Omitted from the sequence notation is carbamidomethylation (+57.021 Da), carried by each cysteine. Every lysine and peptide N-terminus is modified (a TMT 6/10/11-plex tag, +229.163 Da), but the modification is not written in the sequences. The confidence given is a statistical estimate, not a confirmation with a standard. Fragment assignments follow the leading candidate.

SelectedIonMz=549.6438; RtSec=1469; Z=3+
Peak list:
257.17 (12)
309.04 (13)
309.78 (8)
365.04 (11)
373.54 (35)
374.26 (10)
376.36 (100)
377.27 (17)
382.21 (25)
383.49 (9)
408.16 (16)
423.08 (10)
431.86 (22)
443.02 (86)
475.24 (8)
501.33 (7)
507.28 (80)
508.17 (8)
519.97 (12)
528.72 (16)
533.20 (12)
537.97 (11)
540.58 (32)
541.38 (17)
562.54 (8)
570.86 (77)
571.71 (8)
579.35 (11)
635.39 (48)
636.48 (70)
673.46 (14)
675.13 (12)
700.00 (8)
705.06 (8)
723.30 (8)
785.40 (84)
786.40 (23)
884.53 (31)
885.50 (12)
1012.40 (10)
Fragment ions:
- y1 +K, 376.36
- y2 +M, 507.28
- y3 +Q, 635.39
- y4++ +Q, 382.21
- y5++ +V, 431.86
- b5, 785.40
- b6 +V, 884.53
- b6++, 443.02
- b8++ +QQ, 570.86
- b9++ +M, 636.48
- y1 M+1, 377.27
- y2 M+1, 508.17
- b5 M+1, 786.40
- b6 M+1, 885.50
Best hit: PDTIEVQQMK
Confidence in the match: firm, 99%
Chemical formula: C66[13C]8H125N15[15N]2O22S
Calculated monoisotopic mass: 1645.9115 Da
Precursor error: -1.2 ppm
Matched intensity: 68%
Measured neutral mass: 1645.910 Da
Stretches of unproven order: P1-E5

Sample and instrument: The sample under study is from Homo sapiens. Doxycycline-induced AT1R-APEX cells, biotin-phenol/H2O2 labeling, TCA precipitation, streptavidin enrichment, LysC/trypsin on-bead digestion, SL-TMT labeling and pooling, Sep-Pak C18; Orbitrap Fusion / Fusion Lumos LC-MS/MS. enzyme=trypsin. Spectra were acquired by CID fragmentation. Expect fragment mass errors of up to 0.5 m/z.